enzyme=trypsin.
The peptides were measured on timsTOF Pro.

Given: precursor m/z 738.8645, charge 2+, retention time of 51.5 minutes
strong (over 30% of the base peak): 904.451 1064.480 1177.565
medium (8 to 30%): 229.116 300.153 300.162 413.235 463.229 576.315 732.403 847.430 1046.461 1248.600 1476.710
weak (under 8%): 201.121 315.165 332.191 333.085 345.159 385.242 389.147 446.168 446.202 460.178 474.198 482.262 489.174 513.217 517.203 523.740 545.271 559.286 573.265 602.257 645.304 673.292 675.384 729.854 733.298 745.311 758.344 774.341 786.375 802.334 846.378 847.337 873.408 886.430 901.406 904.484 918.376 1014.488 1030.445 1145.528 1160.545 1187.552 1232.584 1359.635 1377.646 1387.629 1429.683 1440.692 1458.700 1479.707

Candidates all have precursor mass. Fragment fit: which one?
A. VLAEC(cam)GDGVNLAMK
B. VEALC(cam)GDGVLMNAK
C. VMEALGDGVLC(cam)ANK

B fits best. Totals of matched b and y ions: 12 for A, 20 for B and 4 for C.

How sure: 0.99
Peak labels: 332.191 [y3 +NAK]; 463.229 [y4 +M]; 576.315 [y5 +L]; 675.384 [y6 +V]; 732.403 [y7 +G]; 847.430 [y8 +D]; 904.451 [y9 +G]; 1064.480 [y10 +C(cam)]; 1177.565 [y11 +L]; 1248.600 [y12 +A]; 1377.646 [y13 +E]; 229.116 [b2 +VE]; 300.153 [b3 +A]; 413.235 [b4 +L]; 573.265 [b5 +C(cam)]; 745.311 [b7 +GD]; 802.334 [b8 +G]; 901.406 [b9 +V]; 1014.488 [b10 +L]; 1145.528 [b11 +M]; 315.165 [y3-NH3]; 446.202 [y4-NH3]; 559.286 [y5-NH3]; 886.430 [y9-H2O]; 1046.461 [y10-H2O]; 523.740 [y10-H2O 2+]; 1160.545 [y11-NH3]; 1359.635 [y13-H2O]; 201.121 [a2]; 385.242 [a4]; 545.271 [a5]; 774.341 [a8]; 873.408 [a9]; 729.854 [precursor-H2O 2+]; 1476.710 [precursor]; 333.085 [internal C(cam)GD]; 345.159 [internal ALC(cam)]; 446.168 [internal LC(cam)GD]; 474.198 [internal EALC(cam)]